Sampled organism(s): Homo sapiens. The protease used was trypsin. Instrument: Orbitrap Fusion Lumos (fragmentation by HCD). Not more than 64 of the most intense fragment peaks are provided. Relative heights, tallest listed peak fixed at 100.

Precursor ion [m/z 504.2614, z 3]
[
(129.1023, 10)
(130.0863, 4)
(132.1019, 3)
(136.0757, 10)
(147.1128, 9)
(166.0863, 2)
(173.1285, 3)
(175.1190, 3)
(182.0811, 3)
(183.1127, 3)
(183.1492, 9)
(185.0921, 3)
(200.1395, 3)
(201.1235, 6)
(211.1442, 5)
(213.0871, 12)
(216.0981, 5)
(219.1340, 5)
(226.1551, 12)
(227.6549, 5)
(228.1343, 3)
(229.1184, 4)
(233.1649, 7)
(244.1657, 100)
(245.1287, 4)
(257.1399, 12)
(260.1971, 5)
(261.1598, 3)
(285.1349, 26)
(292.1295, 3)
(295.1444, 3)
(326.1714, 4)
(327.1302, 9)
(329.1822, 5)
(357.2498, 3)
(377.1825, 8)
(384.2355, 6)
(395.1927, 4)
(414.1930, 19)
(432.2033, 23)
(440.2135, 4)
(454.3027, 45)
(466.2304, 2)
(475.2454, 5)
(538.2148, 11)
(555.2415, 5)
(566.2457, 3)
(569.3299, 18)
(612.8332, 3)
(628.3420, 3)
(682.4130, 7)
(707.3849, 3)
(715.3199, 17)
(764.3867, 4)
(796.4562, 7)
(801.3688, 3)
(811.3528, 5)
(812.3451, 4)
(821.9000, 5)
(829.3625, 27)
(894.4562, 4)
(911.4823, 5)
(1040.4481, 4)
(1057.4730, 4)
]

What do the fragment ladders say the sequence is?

The precursor appears at m/z 504.2614 with charge 3+; its neutral mass is 1509.762 Da.

The y series is read from the C-terminus and starts from water plus a proton (19.018):
y1 147.1128: +128.0950 = K
y2 244.1657: +97.0529 = P
y3 357.2498: +113.0841 = L/I
y4 454.3027: +97.0529 = P
y5 569.3299: +115.0272 = D
y6 682.4130: +113.0831 = L/I
y7 796.4562: +114.0432 = N
y8 911.4823: +115.0261 = D
What remains between the final y ion and the whole peptide (MH+)? 599.29 = an unassigned stretch

Reading the b ions from the N-terminus, with a proton (1.007) as the start:
b2 285.1349: +284.1276 = a gap that could be F + H
b3 432.2033: +147.0684 = F
b 715.3199: +283.1166 = a gap that could be P + W
b 829.3625: +114.0426 = N
b 1057.4730: +228.1105 = a gap that could be D + L/I, or E + V, or M + P

The complement of y 911.4823 lies 168.09 from b 432.2033: a gap that could be A + P

So far the sequence reads [284.1276 Da]F[168.09 Da]DNLDPLPK, with masses in place of the unread parts. L stands for leucine or isoleucine, which have the same mass.

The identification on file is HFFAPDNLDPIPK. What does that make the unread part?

HF weighs 284.127, for the gap of 284.1276.
AP weighs 168.090, for the gap of 168.09.
Whole peptide: calculated 1509.762 Da, measured 1509.762.

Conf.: 99%
Matched peaks:
129.1023 y1-H2O+
130.0863 y1-NH3+
147.1128 y1+
183.1492 PI-CO internal
185.0921 PD-CO internal
200.1395 NL-CO internal
201.1235 LD-CO internal
211.1442 PI internal
213.0871 PD internal
226.1551 y2-H2O+
227.6549 y4++
228.1343 NL internal
229.1184 LD internal
244.1657 y2+
257.1399 a2+
285.1349 b2+
295.1444 FF internal
326.1714 LDP internal
327.1302 PDN internal
357.2498 y3+
414.1930 b3-H2O+
432.2033 b3+
440.2135 PDNL internal
454.3027 y4+
555.2415 PDNLD internal
569.3299 y5+
682.4130 y6+
715.3199 b6+
796.4562 y7+
801.3688 a7+
811.3528 b7-H2O+
829.3625 b7+
894.4562 y8-NH3+
911.4823 y8+
1040.4481 b9-NH3+
1057.4730 b9+